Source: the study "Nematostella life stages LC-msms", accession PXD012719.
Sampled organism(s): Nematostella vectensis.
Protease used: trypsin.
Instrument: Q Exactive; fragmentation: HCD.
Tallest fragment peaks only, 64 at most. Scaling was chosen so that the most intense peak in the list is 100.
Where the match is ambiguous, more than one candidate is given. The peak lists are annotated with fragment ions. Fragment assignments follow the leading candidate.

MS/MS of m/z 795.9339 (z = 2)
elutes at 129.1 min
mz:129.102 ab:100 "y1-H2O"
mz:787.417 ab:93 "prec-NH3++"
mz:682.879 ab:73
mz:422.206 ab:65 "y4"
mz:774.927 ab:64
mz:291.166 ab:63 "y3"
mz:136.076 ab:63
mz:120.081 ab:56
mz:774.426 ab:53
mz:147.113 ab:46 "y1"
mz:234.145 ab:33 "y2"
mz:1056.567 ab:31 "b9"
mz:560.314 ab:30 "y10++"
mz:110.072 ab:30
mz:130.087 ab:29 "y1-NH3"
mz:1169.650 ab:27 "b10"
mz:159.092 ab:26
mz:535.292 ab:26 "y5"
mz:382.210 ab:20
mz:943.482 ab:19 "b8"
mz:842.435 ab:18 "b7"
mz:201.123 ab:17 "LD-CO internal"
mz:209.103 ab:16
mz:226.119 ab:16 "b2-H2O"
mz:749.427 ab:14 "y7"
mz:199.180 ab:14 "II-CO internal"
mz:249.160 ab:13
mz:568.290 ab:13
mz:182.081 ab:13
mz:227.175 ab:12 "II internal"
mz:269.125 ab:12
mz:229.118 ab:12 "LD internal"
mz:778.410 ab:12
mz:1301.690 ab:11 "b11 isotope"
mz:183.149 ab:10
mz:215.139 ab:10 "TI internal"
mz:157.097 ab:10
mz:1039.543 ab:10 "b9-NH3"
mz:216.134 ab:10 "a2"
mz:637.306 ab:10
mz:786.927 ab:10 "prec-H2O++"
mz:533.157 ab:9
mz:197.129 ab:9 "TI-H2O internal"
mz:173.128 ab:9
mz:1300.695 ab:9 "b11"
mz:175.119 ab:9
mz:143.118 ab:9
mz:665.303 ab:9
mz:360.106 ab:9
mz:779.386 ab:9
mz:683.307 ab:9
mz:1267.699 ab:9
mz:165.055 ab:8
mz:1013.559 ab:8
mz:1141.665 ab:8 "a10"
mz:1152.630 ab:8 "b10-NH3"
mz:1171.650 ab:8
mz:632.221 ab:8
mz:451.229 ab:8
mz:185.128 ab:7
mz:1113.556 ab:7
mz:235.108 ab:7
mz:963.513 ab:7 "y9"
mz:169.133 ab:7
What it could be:
* [Carbamyl]-TVLDRVDTIIMGSK [80%]
* other [20%]
Observed mass: 1589.853 Da